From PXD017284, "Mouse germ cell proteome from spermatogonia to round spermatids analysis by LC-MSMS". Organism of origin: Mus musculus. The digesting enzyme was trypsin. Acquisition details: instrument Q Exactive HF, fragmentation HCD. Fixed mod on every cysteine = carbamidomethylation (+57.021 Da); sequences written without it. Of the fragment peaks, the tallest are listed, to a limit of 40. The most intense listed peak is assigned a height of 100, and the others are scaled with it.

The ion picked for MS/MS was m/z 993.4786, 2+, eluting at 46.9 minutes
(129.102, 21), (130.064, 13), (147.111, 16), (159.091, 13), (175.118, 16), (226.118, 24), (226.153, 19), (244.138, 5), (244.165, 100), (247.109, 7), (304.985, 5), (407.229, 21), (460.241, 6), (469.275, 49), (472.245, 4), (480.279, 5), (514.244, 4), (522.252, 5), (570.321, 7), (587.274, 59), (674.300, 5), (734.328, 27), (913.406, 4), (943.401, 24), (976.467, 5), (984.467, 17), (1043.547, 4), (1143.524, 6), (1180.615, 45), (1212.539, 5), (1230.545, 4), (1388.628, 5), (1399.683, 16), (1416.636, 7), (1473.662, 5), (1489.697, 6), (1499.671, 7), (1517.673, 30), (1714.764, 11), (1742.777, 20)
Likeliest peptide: RSEVDSPGDSLSWTPQPK
Est. probability: 0.99
Other candidates: none found
Mods: none
Chemical formula: C85H132N24O31
Matched intensity: 71%
Bond coverage: 11 of 17
Residues the ladder does not order: R1-S2, E3-V4, P7-D9, S10-L11, P15-Q16
What each peak is:
(129.102, 21) y1-H2O, (130.064, 13) ?, (147.111, 16) y1, (159.091, 13) imm(W), (175.118, 16) ?, (226.118, 24) int(PQ), (226.153, 19) y2-H2O, (244.138, 5) b2, (244.165, 100) y2, (247.109, 7) ?, (304.985, 5) ?, (407.229, 21) ?, (460.241, 6) ?, (469.275, 49) y4, (472.245, 4) b4, (480.279, 5) ?, (514.244, 4) ?, (522.252, 5) ?, (570.321, 7) y5, (587.274, 59) b5, (674.300, 5) b6, (734.328, 27) ?, (913.406, 4) ?, (943.401, 24) b9, (976.467, 5) ?, (984.467, 17) p-H2O^2, (1043.547, 4) y9, (1143.524, 6) b11, (1180.615, 45) ?, (1212.539, 5) b12-H2O, (1230.545, 4) b12, (1388.628, 5) a13, (1399.683, 16) y13, (1416.636, 7) b13, (1473.662, 5) ?, (1489.697, 6) ?, (1499.671, 7) b14-H2O, (1517.673, 30) b14, (1714.764, 11) ?, (1742.777, 20) b16